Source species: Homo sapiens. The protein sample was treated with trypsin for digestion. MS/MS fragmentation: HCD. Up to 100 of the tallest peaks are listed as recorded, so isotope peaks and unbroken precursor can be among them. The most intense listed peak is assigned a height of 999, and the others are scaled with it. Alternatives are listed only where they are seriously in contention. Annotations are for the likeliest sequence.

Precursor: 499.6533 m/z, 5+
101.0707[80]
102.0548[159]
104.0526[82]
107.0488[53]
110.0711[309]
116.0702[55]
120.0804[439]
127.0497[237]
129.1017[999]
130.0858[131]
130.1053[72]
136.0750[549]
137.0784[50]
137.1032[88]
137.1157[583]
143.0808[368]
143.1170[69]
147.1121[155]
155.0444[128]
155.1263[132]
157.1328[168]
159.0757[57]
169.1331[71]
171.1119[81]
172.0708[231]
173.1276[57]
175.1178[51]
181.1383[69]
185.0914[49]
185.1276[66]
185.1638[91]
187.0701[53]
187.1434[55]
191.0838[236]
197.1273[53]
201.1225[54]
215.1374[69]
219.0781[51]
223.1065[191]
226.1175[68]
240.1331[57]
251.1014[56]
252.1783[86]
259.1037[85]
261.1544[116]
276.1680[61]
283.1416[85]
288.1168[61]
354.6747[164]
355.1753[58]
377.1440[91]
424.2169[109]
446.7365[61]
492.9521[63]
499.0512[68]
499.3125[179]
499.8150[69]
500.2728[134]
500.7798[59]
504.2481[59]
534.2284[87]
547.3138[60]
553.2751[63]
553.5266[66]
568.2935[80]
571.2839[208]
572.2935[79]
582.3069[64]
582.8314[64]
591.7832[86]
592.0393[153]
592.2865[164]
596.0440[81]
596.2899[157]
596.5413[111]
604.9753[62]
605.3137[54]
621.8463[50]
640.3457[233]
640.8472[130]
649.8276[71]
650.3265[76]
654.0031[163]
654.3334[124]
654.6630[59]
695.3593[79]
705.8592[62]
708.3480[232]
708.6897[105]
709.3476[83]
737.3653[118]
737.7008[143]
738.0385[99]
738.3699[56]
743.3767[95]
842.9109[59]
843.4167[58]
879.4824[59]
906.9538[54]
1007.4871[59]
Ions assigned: 147.1121 y1, 261.1544 y2, 424.2169 y3, 571.2839 y4, 708.3480 y5, 354.6747 y5²⁺, 446.7365 y7²⁺, 1007.4871 y8, 504.2481 y8²⁺, 568.2935 y9²⁺, 649.8276 y10²⁺, 842.9109 y13²⁺, 906.9538 y14²⁺, 604.9753 y14³⁺, 654.0031 y15³⁺, 737.3653 y17³⁺, 171.1119 b2, 129.1017 y1-H2O, 130.0858 y1-NH3, 553.2751 y4-H2O, 143.1170 a2, 259.1037 internal-GNS, 102.0548 imm(E), 110.0711 imm(H), 120.0804 imm(F), 136.0750 imm(Y), 130.1053 y1-H2O+i, 137.0784 imm(Y)+i, 355.1753 y5²⁺+i, 605.3137 y14³⁺+i, 650.3265 y10²⁺+i, 654.3334 y15³⁺+i, 654.6630 y15³⁺+2i, 709.3476 y5+i, 737.7008 y17³⁺+i, 738.0385 y17³⁺+2i, 738.3699 y17³⁺+3i, 843.4167 y13²⁺+i
Best hit: IGNSYFKEEKYKDAIHFYNK
Conf.: 0.99
Could also be: none found
Modified residues: none | Error: -1.1 ppm | Explained intensity: 46% | Bonds covered: 14 of 19 | Source protein: Stress-induced-phosphoprotein 1 (STIP1, P31948) | Organism: Homo sapiens | Order taken from the database: I1-G2, S4-Y5, E8-K10, A14-I15